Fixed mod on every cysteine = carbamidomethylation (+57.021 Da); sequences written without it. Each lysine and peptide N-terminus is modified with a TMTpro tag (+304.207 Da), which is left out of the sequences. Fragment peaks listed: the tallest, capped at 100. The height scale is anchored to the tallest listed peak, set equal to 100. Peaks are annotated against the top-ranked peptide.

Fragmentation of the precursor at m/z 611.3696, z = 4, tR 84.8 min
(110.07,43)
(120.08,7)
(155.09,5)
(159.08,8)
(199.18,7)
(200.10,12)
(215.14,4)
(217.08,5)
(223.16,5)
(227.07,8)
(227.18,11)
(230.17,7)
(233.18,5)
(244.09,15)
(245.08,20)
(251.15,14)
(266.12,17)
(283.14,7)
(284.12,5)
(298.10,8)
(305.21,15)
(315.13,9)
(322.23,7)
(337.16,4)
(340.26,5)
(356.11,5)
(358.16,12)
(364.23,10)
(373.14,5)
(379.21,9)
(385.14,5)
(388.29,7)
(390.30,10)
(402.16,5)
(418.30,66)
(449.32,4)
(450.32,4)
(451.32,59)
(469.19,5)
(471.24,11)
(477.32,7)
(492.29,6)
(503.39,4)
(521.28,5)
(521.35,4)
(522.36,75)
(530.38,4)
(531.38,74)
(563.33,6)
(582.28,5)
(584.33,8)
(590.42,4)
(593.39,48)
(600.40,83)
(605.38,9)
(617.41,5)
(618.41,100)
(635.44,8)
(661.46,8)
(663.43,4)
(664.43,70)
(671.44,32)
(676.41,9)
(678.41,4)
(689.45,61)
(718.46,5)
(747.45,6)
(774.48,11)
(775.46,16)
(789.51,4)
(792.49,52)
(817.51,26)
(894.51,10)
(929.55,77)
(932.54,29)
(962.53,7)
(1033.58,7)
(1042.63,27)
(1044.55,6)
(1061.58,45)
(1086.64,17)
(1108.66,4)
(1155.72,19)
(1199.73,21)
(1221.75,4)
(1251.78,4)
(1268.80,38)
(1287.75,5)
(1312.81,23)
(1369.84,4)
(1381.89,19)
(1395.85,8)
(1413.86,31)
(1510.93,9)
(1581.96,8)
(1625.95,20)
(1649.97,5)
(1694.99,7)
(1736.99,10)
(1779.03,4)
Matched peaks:
m/z 110.07: immonium H
m/z 159.08: int SA
m/z 199.18: int IL-CO
m/z 200.10: int AQ
m/z 217.08: int DE-CO
m/z 223.16: int LH-CO
m/z 227.07: int DE-H2O
m/z 227.18: int IL
m/z 244.09: int QD
m/z 245.08: int DE
m/z 251.15: int LH
m/z 266.12: int HQ
m/z 305.21: intact tag
m/z 315.13: int AQD
m/z 337.16: int HQA
m/z 340.26: int ILL
m/z 358.16: int DEI
m/z 364.23: int LLH
m/z 373.14: int QDE
m/z 379.21: int LHQ
m/z 390.30: a1
m/z 402.16: int SAQD
m/z 418.30: b1
m/z 451.32: y1
m/z 471.24: int DEIL
m/z 477.32: int LLLH
m/z 492.29: int LLHQ
m/z 503.39: a2
m/z 522.36: y2
m/z 531.38: b2
m/z 590.42: a3
m/z 593.39: y3
m/z 600.40: b3-H2O
m/z 618.41: b3
m/z 661.46: a4
m/z 664.43: y4
m/z 671.44: b4-H2O
m/z 689.45: b4
m/z 747.45: y11-NH3^2
m/z 775.46: y5-NH3
m/z 792.49: y5
m/z 817.51: b5
m/z 929.55: y6
m/z 932.54: b6
m/z 1042.63: y7
m/z 1044.55: b7-NH3
m/z 1061.58: b7
m/z 1155.72: y8
m/z 1251.78: y9-NH3
m/z 1268.80: y9
m/z 1287.75: b9
m/z 1381.89: y10
m/z 1510.93: y11
m/z 1625.95: y12
m/z 1736.99: y13-NH3
m/z 1779.03: b13
Suggested sequence: LLSAQDEILLLHQAAAK - 0.99
Modified residues: only the fixed ones; Formula: C98[13C]14H190N24[15N]4O31; Precursor mass error: -0.4 ppm; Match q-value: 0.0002; Stretches of unproven order: none

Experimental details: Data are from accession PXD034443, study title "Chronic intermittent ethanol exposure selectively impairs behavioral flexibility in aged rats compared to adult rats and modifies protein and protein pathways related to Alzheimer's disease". The sample was obtained from Rattus norvegicus. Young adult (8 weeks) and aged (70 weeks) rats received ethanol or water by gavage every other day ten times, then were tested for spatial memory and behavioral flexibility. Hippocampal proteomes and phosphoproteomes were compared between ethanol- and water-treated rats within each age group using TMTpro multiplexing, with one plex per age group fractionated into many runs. Sample details: material: hippocampus; time: aged (70 weeks old at start); tmt mix: ethanol gavage and water gavage rats; fraction: 9. Proteolysis was carried out with trypsin. Measurements were performed with Q Exactive HF as the instrument.